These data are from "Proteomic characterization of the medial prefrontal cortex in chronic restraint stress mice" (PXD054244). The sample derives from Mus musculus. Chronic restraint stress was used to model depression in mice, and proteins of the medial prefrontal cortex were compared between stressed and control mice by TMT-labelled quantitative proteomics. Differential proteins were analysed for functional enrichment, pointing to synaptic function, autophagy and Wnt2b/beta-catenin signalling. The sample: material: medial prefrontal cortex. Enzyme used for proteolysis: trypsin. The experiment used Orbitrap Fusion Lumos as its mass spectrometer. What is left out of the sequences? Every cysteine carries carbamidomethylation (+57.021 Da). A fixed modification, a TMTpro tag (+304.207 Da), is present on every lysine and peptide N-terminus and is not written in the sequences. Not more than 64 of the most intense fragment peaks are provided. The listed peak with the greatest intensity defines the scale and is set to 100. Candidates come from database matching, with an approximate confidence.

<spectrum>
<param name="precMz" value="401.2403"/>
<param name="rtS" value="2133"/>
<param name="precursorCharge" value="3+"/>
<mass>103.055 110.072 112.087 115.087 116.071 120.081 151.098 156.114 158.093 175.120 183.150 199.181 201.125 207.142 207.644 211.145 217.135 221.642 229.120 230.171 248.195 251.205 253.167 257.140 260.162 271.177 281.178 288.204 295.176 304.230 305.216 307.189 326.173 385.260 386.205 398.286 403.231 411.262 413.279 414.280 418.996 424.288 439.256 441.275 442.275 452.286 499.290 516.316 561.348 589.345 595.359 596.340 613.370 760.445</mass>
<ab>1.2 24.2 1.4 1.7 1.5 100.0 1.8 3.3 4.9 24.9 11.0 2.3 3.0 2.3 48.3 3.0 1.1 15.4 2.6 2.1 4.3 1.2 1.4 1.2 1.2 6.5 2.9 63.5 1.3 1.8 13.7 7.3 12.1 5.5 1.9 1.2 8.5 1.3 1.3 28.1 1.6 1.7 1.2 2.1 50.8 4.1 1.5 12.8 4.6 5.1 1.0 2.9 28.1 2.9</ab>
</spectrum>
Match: HFPLDLR - very strong, 99%
Modifications: only the fixed ones; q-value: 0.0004; Organism: Mus musculus; Neutral mass: 1200.699 Da; Order not fixed by the main ion series: none
Fragment matches:
- H immonium, 110.072
- R-NH3 immonium, 112.087
- F immonium, 120.081
- y1-NH3, 158.093
- y1, 175.120
- PL-CO internal, 183.150
- LD-CO internal, 201.125
- PL internal, 211.145
- b1 2+, 221.642
- LD internal, 229.120
- y2-NH3, 271.177
- y2, 288.204
- b2 2+, 295.176
- cleaved tag, 305.216
- y5 2+, 307.189
- PLD internal, 326.173
- y3-NH3, 386.205
- y3, 403.231
- a1, 414.280
- PLDL internal, 439.256
- b1, 442.275
- y4-NH3, 499.290
- y4, 516.316
- a2, 561.348
- b2, 589.345
- y5-H2O, 595.359
- y5-NH3, 596.340
- y5, 613.370
- y6, 760.445